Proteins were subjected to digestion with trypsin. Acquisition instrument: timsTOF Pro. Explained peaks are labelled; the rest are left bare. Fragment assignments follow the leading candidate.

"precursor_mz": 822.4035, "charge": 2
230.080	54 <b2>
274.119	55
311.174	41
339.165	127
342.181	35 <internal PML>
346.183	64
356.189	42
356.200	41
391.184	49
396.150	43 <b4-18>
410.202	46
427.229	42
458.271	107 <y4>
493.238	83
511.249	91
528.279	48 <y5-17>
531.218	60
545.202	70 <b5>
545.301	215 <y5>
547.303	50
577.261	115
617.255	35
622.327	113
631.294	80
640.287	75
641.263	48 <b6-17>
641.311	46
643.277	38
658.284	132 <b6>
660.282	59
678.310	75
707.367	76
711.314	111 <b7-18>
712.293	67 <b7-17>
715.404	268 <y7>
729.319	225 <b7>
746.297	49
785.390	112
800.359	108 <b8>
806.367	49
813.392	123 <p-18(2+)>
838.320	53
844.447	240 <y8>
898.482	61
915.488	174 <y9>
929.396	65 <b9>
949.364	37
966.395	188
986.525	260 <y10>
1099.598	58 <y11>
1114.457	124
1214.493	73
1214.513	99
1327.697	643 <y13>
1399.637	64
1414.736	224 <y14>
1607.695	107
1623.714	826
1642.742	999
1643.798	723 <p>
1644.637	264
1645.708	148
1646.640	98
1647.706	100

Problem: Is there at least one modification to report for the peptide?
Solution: No reportable modification.

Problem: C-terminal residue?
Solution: R, that is, arginine.

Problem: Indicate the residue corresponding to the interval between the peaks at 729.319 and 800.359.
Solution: Measured gap 71.040 versus residue mass 71.037: a match to alanine (A).

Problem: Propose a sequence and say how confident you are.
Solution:
  NDSPMLAAEGISPSVR, almost certain
Likely co-fragmented peptide: QNLATFC[Carbamidomethyl]QTWDEK (2+), giving 356.189 b3; 391.184 y3; 427.229 b4; 577.261 y4; 678.310 y5; 806.367 y6; 966.395 y7; 1214.513 y9